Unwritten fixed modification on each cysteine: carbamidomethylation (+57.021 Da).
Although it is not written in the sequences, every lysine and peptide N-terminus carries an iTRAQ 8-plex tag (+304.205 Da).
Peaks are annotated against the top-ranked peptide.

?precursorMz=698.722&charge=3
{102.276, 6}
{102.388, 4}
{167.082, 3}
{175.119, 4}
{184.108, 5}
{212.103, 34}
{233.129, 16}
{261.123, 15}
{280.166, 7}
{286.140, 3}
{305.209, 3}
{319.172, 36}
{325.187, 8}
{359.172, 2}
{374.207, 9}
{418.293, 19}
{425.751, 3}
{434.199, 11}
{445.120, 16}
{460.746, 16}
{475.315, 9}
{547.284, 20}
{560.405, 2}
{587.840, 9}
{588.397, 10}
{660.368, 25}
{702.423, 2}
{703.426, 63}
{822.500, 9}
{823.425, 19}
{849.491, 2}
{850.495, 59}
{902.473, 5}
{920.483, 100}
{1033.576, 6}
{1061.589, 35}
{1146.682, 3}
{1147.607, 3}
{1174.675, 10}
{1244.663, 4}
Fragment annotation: 175.119 y1, 184.108 internal PN-CO, 212.103 internal PN, 233.129 internal PY-CO, 261.123 internal PY, 286.140 internal GLD, 305.209 whole tag, 319.172 y3, 325.187 internal PNL, 359.172 internal FPN, 374.207 internal LPY, 418.293 b1, 434.199 y4, 460.746 y8++, 475.315 b2, 547.284 y5, 560.405 a3, 588.397 b3, 660.368 y6, 703.426 b4, 822.500 a5, 823.425 y7, 850.495 b5, 902.473 y8-H2O, 920.483 y8, 1033.576 y9, 1061.589 b7, 1146.682 a8, 1147.607 y10, 1174.675 b8, 1244.663 y11
Putative peptide: LGLDFPNLPYLIDGSR
P(correct): 99%
PTMs: only the fixed ones
Chemical formula: C90[13C]7H152N23[15N]O27
Monoisotopic mass: 2093.1464 Da
Intensity explained: 92%
Bonds covered: 14 of 15
Residues the ladder does not order: G14-S15

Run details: This one is from Rattus rattus. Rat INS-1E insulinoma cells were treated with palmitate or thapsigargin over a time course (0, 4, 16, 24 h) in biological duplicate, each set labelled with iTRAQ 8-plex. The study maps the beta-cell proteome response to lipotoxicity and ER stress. The protease here was trypsin. Recorded with HCD fragmentation (instrument: LTQ Orbitrap Velos).